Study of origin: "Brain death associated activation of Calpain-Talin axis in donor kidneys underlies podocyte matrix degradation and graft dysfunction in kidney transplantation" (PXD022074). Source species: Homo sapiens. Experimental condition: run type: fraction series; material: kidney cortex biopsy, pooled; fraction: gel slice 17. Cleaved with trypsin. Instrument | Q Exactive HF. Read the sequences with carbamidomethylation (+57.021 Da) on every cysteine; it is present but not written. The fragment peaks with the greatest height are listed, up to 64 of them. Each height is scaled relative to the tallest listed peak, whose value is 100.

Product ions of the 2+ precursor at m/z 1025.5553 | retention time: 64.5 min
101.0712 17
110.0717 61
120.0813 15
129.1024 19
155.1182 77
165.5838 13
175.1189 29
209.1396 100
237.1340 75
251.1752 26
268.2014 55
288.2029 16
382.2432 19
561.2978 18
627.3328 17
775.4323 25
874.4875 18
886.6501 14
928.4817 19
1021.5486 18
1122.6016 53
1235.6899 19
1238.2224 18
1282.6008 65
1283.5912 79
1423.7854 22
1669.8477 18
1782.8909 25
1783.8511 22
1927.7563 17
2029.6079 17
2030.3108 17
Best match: (+26)-IKNMNSTLTFVTLSGELR - 85%; or other - 15%
Mods: an acetaldehyde adduct on the N-terminus | Calculated mass: 2049.0929 Da | Matched intensity: 38% | Bonds covered: 11 of 17 | From protein: Phenazine biosynthesis-like domain-containing protein (PBLD, P30039) | Species: Homo sapiens | Residues whose order the peaks leave open: I1-K2, M4-N5, S6-T7, T12-L13, S14-E16
Marked peaks: 120.0813 imm(F) | 175.1189 y1+ | 251.1752 b2-NH3+ | 268.2014 b2+ | 288.2029 y2+ | 382.2432 b3+ | 561.2978 y5+ | 627.3328 b5+ | 775.4323 y7+ | 874.4875 y8+ | 928.4817 b8+ | 1021.5486 y9+ | 1122.6016 y10+ | 1235.6899 y11+ | 1423.7854 y13+ | 1782.8909 y16+